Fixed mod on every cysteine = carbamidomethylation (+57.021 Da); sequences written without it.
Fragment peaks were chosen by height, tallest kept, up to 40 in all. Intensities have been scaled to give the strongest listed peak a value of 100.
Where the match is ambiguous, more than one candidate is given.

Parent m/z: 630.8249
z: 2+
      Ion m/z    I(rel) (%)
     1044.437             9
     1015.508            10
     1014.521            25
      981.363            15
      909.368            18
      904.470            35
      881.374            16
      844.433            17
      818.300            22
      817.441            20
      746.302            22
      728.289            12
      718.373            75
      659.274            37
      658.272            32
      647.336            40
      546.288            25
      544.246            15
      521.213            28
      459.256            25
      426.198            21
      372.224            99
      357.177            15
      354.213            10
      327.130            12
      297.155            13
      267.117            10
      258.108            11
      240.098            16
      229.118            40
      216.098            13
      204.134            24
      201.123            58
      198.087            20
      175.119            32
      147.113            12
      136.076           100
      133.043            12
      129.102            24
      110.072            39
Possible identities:
  VEQSVATSSPAGK - very strong
Modifications: none | Molecular formula: C52H89N15O21 | Monoisotopic mass: 1259.6357 Da | Explained intensity: 57% | Bonds covered: 10 of 12 | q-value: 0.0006
Assigned peaks: 129.10 -> y1-H2O; 147.11 -> y1; 198.09 -> int. QS-H2O; 201.12 -> a2; 204.13 -> y2; 216.10 -> int. QS; 229.12 -> b2; 240.10 -> int. EQ-H2O; 258.11 -> int. EQ; 354.21 -> y4-H2O; 357.18 -> b3; 372.22 -> y4; 426.20 -> b4-H2O; 459.26 -> y5; 546.29 -> y6; 647.34 -> y7; 718.37 -> y8; 817.44 -> y9; 904.47 -> y10; 1014.52 -> y11-H2O; 1015.51 -> y11-NH3

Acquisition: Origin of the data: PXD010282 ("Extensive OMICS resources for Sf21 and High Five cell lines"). Species listed for the study: Spodoptera frugiperda and Trichoplusia ni. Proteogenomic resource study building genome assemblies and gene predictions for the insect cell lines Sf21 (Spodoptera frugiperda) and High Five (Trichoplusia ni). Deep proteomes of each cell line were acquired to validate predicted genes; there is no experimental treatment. Recorded for this sample: strain: Sf21; material: cells; extract: tryptic peptides, high pH reversed-phase prefractionated; method: MaxQuant Andromeda peak list, HCD FTMS. The digestion used trypsin. Multiply charged fragments may be listed at their singly charged m/z, since the data were charge-deconvoluted.